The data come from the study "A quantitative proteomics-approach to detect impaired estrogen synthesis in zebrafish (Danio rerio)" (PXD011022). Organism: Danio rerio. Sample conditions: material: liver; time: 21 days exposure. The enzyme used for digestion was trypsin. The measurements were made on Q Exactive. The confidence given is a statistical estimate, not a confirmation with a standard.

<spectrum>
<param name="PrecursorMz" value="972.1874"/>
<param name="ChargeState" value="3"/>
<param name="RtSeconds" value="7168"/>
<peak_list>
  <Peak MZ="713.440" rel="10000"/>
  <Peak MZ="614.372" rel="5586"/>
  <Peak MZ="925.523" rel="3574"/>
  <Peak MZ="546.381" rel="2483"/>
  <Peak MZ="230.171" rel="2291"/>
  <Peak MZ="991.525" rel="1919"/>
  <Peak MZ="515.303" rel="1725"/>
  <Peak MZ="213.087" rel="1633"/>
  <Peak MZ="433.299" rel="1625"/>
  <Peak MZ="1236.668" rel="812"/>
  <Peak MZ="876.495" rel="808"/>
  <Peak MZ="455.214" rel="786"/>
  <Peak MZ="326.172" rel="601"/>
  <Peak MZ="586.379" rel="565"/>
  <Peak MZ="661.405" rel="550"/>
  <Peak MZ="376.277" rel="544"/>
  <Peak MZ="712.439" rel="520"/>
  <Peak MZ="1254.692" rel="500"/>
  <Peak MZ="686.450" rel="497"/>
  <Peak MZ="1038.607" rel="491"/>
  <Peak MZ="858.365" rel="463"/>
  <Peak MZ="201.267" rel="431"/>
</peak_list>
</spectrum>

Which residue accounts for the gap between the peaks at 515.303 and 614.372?
A gap of 99.069 fits valine (V), residue mass 99.068.

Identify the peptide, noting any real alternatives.
[TMT6plex]-DLGVVPDIESLLGEGTVDTNDLGK[TMT6plex]
Confidence: near certain, 99%

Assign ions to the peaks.
- int. PD, 213.087
- cleaved tag, 230.171
- int. PDI, 326.172
- y1, 376.277
- y2, 433.299
- int. PDIE, 455.214
- b3, 515.303
- y3, 546.381
- a4, 586.379
- b4, 614.372
- y4, 661.405
- b5, 713.440
- y6, 876.495
- b7, 925.523
- y7, 991.525
- b8, 1038.607
- b10-H2O, 1236.668
- b10, 1254.692